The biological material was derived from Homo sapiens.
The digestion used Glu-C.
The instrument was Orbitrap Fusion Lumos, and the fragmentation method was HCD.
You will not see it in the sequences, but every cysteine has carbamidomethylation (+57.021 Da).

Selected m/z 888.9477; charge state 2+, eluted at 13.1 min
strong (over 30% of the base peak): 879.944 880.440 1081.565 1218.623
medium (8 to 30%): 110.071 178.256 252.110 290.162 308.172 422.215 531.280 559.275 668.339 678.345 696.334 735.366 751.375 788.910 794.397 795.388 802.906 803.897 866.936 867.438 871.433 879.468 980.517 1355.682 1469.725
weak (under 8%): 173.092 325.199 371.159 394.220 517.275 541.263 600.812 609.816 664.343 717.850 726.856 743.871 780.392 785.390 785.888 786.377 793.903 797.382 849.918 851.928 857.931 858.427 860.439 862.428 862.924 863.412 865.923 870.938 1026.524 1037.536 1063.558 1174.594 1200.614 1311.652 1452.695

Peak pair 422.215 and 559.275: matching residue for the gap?
The residue matching the gap of 137.060 is histidine (H), residue mass 137.059.

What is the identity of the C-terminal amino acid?
Glycine, i.e. G.

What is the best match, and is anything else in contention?
GLHNHHTTKSFSRTPG
Confidence in the match: 0.99

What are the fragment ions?
110.07 Imm-H
173.09 y2
252.11 int. HN
290.16 b3-H2O
308.17 b3
394.22 a4
422.22 b4
517.28 y5
531.28 a5
541.26 b5-H2O
559.28 b5
600.81 y11-H2O(2+)
609.82 y11(2+)
664.34 y6
668.34 a6
678.35 y12(2+)
696.33 b6
726.86 y13-NH3(2+)
735.37 y13(2+)
743.87 b13-NH3(2+)
751.38 y7
793.90 b14-H2O(2+)
794.40 b14-NH3(2+)
795.39 y14-NH3(2+)
797.38 b7
802.91 b14(2+)
803.90 y14(2+)
851.93 y15-NH3(2+)
860.44 y15(2+)
879.47 y8
879.94 p-H2O(2+)
880.44 p-NH3(2+)
980.52 y9
1026.52 b9
1063.56 y10-H2O
1081.57 y10
1200.61 y11-H2O
1218.62 y11
1355.68 y12
1452.70 y13-NH3
1469.73 y13

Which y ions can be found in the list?
y2, y5, y6, y7, y8, y9, y10, y11, y12, y13, y14 and y15.

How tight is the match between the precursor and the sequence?
m/z (calc) = 888.9481; error = -0.4 ppm.

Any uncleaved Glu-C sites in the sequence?
Missed sites: 0.